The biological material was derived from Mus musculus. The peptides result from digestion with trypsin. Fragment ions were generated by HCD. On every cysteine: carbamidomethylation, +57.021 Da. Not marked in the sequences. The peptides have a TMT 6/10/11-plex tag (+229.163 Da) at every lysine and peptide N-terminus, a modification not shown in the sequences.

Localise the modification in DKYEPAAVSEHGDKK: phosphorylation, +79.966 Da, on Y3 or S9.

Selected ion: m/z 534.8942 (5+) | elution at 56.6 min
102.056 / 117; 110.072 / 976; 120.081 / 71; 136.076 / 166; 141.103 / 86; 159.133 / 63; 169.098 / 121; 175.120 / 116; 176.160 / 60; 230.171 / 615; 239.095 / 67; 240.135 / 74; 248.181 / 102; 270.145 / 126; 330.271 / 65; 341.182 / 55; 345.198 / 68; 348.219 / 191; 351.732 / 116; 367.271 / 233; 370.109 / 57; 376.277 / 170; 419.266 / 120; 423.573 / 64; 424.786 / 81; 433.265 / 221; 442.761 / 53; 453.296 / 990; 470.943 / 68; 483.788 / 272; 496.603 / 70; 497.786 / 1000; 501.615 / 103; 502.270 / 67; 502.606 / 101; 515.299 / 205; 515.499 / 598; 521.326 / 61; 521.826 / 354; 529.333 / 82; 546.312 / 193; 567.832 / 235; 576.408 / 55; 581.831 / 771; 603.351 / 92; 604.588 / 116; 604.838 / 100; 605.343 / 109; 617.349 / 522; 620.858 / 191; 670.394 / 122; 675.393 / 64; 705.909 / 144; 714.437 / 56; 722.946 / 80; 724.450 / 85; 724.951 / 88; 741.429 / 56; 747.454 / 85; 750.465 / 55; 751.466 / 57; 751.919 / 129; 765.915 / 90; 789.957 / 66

Site = S9; peptide = DKYEPAAVS(+79.97)EHGDKK. The ions b4²⁺ at 497.786, b6²⁺ at 581.831 and b7²⁺ at 617.349 fit S9 and not Y3.

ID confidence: firm, 99%
Ion assignments: {"102.056": "imm. E", "110.072": "imm. H", "136.076": "imm. Y", "141.103": "PA-CO internal", "169.098": "PA internal", "230.171": "intact tag", "240.135": "PAA internal", "345.198": "b1", "348.219": "y5³⁺", "351.732": "b2²⁺", "367.271": "y2²⁺", "376.277": "y1", "424.786": "y3²⁺", "433.265": "b3²⁺", "453.296": "y4²⁺", "497.786": "b4²⁺", "515.299": "prec-H3PO4⁵⁺", "515.499": "prec-H3PO4⁵⁺ isotope", "521.326": "KY internal", "521.826": "y5²⁺", "546.312": "b5²⁺", "581.831": "b6²⁺", "617.349": "b7²⁺", "620.858": "y7-H3PO4²⁺", "670.394": "y8-H3PO4²⁺", "705.909": "y9-H3PO4²⁺", "741.429": "y10-H3PO4²⁺", "765.915": "b10-H3PO4²⁺", "789.957": "y11-H3PO4²⁺"}